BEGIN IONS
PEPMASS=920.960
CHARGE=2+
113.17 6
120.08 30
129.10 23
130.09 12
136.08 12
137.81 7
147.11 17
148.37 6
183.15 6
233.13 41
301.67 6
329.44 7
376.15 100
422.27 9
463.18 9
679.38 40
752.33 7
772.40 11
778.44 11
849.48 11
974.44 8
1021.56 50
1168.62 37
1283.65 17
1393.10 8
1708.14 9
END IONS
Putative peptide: (pyro)-QVSPYDFTAAVAGEFKK (secure, 99%)
Theoretical neutral mass: 1839.9043 Da
Matched intensity: 79%
Bonds covered: 9 of 16
Taxon: Trypanosoma brucei
Fragment assignments:
120.08 imm. F
129.10 y1-H2O+
130.09 y1-NH3+
136.08 imm. Y
147.11 y1+
376.15 int(PYD)
422.27 y3+
463.18 int(SPYD)
679.38 y6+
772.40 y14++
778.44 y7+
849.48 y8+
974.44 b9-H2O+
1021.56 y10+
1168.62 y11+
1283.65 y12+

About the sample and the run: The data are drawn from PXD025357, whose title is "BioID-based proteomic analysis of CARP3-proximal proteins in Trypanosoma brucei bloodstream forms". Biological source: Trypanosoma brucei. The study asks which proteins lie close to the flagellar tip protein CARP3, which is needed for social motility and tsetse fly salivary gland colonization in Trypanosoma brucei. The sample: material: cells; time: bloodstream form. The proteins were cleaved with trypsin. The mass spectrometer was Q Exactive. Peaks come from MaxQuant's processed lists, in which most multiply charged fragments are given as 1+.